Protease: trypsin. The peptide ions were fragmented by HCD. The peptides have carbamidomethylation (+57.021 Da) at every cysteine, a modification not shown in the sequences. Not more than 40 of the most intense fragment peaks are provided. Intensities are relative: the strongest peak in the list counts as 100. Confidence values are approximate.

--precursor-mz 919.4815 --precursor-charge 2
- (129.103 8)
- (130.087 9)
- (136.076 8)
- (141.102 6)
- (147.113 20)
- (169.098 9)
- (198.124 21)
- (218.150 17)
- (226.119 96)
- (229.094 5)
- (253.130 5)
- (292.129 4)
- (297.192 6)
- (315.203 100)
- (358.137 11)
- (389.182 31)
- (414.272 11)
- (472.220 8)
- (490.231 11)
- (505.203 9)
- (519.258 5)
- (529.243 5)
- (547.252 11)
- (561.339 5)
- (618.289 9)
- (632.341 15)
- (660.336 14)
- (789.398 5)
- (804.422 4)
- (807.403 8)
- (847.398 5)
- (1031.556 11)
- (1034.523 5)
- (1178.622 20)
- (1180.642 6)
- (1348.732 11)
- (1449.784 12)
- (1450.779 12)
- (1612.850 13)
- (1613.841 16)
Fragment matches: 129.103 [y1-H2O], 130.087 [y1-NH3], 136.076 [immonium Y], 141.102 [internal PA-CO], 147.113 [y1], 169.098 [internal PA], 198.124 [a2], 218.150 [y2], 226.119 [b2], 229.094 [internal NN], 292.129 [internal QY], 297.192 [y3-H2O], 315.203 [y3], 358.137 [internal NNE], 389.182 [b3], 414.272 [y4], 472.220 [b4-H2O], 490.231 [b4], 505.203 [internal NNEF], 519.258 [a5], 529.243 [b5-H2O], 547.252 [b5], 561.339 [y5], 632.341 [a6], 660.336 [b6], 789.398 [b7-H2O], 804.422 [y7], 807.403 [b7], 1031.556 [y9], 1034.523 [b9], 1178.622 [y10], 1348.732 [y12], 1449.784 [y13], 1450.779 [y13 13C], 1612.850 [y14], 1613.841 [y14 13C]
First choice: PQYTGIFINNEFVPAK
Estimated confidence: confident
Modifications: none
Theoretical neutral mass: 1836.9410 Da
Precursor mass error: +4.0 ppm
Share of listed intensity explained: 96%
Residues the ladder does not order: P1-Q2, I8-N9, N10-E11